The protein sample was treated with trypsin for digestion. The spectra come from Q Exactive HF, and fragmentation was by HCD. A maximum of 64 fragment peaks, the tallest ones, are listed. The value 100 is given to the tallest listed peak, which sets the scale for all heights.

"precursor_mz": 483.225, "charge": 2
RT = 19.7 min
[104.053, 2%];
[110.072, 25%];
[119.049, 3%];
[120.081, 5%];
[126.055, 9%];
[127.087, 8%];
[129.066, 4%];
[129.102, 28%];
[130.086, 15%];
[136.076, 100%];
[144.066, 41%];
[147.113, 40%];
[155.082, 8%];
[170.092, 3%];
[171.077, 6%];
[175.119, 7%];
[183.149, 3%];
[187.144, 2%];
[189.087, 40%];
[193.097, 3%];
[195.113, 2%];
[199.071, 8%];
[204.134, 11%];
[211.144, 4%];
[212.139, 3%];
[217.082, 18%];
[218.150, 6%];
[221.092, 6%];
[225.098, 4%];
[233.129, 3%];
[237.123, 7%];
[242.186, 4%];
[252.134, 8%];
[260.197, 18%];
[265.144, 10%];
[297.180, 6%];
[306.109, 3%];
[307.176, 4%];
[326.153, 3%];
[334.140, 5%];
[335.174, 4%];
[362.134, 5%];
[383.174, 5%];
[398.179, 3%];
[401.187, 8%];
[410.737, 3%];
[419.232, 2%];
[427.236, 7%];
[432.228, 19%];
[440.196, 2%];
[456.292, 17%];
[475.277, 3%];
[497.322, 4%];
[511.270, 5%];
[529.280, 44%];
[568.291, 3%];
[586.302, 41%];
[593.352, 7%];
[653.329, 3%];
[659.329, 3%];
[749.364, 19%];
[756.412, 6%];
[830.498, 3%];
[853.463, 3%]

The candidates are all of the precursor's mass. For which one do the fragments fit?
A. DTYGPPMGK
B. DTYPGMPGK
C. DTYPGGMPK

It's A: DTYGPPMGK. Totals of matched b and y ions: 9 for A, 6 for B and 5 for C.

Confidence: confident, 99%
Peak identities:
immonium M	104.053
int. GP-CO	127.087
y1-H2O	129.102
y1-NH3	130.086
immonium Y	136.076
y1	147.113
int. GP	155.082
a2	189.087
int. YG-CO	193.097
int. PP	195.113
b2-H2O	199.071
y2	204.134
b2	217.082
int. YG	221.092
int. GPP	252.134
y5^2	265.144
int. PPM	326.153
y3	335.174
b3-H2O	362.134
int. GPPM	383.174
y4	432.228
y5	529.280
y6	586.302
y7	749.364